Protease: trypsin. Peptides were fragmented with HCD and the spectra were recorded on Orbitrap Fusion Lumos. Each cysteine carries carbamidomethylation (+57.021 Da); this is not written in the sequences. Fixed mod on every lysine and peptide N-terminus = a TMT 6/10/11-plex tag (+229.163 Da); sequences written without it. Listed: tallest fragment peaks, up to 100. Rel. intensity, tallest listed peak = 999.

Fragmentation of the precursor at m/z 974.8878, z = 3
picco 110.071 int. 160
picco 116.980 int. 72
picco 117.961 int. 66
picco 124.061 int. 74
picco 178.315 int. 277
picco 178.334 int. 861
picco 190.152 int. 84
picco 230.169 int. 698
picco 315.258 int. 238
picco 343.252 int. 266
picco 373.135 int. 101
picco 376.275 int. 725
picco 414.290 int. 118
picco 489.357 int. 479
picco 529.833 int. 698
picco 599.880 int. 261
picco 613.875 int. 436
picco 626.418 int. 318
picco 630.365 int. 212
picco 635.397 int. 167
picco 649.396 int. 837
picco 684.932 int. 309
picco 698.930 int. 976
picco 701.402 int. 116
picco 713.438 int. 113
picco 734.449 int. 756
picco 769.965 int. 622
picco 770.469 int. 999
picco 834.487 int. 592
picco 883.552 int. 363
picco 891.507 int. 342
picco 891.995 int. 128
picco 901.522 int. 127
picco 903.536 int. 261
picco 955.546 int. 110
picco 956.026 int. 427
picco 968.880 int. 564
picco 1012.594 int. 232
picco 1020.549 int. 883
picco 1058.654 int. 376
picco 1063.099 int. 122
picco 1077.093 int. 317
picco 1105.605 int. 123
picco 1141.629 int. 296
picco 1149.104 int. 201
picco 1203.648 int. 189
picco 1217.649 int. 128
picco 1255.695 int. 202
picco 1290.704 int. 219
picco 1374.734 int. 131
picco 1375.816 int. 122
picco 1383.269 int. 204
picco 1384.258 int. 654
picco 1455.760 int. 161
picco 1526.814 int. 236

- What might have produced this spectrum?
  LASEAKPAAVAAENEEIGSHIK (very strong, 99%)

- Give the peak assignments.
  Imm-H 110.071 | cleaved tag 230.169 | a1 315.258 | b1 343.252 | int(ENE) 373.135 | y1 376.275 | b2 414.290 | y2 489.357 | b6^2 529.833 | b8^2 613.875 | y3 626.418 | b4 630.365 | b9^2 649.396 | b10^2 698.930 | b5 701.402 | b11^2 734.449 | b12^2 769.965 | y5 770.469 | b13^2 834.487 | y6 883.552 | b14^2 891.507 | b15^2 956.026 | precursor-H2O^3 968.880 | y7 1012.594 | b16^2 1020.549 | b6 1058.654 | b17^2 1077.093 | b18^2 1105.605 | y8 1141.629 | b20^2 1217.649 | y21^2 1290.704 | y11 1455.760

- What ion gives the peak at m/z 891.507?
  m/z 891.507 corresponds to b14^2, i.e. the first 14 residues (LASEAKPAAVAAEN), charge 2+.

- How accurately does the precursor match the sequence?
  Expected m/z 974.8883; deviation -0.5 ppm.